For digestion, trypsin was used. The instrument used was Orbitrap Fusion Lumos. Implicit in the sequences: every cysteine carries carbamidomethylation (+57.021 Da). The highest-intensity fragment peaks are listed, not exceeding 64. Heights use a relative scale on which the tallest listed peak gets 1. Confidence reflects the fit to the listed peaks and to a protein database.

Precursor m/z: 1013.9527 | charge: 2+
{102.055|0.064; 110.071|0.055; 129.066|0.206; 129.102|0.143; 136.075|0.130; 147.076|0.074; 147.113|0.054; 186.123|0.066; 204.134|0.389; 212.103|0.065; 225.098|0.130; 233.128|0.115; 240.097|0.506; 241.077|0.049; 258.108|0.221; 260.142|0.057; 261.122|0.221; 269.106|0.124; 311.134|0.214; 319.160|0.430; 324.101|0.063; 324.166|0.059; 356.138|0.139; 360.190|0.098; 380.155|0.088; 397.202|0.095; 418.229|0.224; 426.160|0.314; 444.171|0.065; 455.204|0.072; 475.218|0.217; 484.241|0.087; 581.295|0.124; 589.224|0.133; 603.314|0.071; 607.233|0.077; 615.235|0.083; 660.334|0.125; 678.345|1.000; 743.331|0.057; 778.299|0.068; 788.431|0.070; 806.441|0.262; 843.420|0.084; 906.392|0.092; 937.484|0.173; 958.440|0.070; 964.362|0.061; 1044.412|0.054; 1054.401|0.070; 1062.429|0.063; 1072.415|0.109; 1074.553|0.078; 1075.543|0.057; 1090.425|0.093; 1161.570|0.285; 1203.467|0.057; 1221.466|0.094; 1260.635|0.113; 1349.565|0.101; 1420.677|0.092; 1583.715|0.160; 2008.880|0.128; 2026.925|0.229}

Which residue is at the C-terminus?
Lysine (K)

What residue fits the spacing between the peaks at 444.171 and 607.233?
Taking the difference yields 163.062, in agreement with tyrosine (Y), residue mass 163.063.

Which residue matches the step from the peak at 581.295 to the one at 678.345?
The separation is 97.050, consistent with proline (P) at residue mass 97.053.

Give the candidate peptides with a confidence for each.
EQADYCVSHMKPYVDGK
Assignment confidence: confident, 99%

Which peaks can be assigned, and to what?
- 102.055: a1
- 110.071: immonium H
- 129.102: y1-18
- 136.075: immonium Y
- 147.113: y1
- 186.123: y2-18
- 204.134: y2
- 225.098: int(SH)
- 233.128: int(PY-28)
- 240.097: b2-18
- 241.077: b2-17
- 258.108: b2
- 260.142: int(MK)
- 261.122: int(PY)
- 269.106: int(HM)
- 311.134: b3-18
- 319.160: y3
- 324.101: int(YC)
- 324.166: int(VSH)
- 356.138: int(SHM)
- 360.190: int(PYV)
- 397.202: int(HMK)
- 418.229: y4
- 426.160: b4-18
- 444.171: b4
- 455.204: int(VSHM)
- 475.218: int(PYVD)
- 581.295: y5
- 589.224: b5-18
- 607.233: b5
- 660.334: y6-18
- 678.345: y6
- 788.431: y7-18
- 806.441: y7
- 937.484: y8
- 1062.429: a9
- 1072.415: b9-18
- 1074.553: y9
- 1090.425: b9
- 1161.570: y10
- 1203.467: b10-18
- 1221.466: b10
- 1260.635: y11
- 1349.565: b11
- 1420.677: y12
- 1583.715: y13

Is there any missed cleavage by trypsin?
It has none.